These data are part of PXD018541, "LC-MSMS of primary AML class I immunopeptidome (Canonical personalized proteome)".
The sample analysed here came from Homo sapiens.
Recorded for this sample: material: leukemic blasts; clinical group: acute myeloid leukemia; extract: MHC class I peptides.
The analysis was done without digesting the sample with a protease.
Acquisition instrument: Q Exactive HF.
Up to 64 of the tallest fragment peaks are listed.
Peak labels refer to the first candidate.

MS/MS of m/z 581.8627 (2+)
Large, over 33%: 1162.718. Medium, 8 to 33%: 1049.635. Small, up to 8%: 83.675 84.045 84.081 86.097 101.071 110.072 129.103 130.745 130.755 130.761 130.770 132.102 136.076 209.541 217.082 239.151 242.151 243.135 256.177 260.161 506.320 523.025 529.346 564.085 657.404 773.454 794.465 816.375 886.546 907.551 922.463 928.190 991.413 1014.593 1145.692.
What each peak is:
132.102 y(1)
260.161 y(2)
529.346 y(4)
657.404 y(5)
794.465 y(6)
907.551 y(7)
256.177 b(2)
506.320 b(4)
242.151 y(2)-H2O
243.135 y(2)-NH3
239.151 b(2)-NH3
773.454 b(6)-NH3
886.546 b(7)-NH3
1014.593 b(8)-NH3
1162.718 p
84.045 immonium Q-NH3
86.097 immonium L/I
101.071 immonium Q
110.072 immonium H
Proposed peptides:
1. VRLHQRLQL | confident, 99%
Modified residues: none
Elemental formula: C51H91N19O12
Precursor error: +1.2 ppm
Share of listed intensity explained: 72%
Backbone bonds with an ion: 6 of 8
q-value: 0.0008
Precursor neutral mass: 1161.711 Da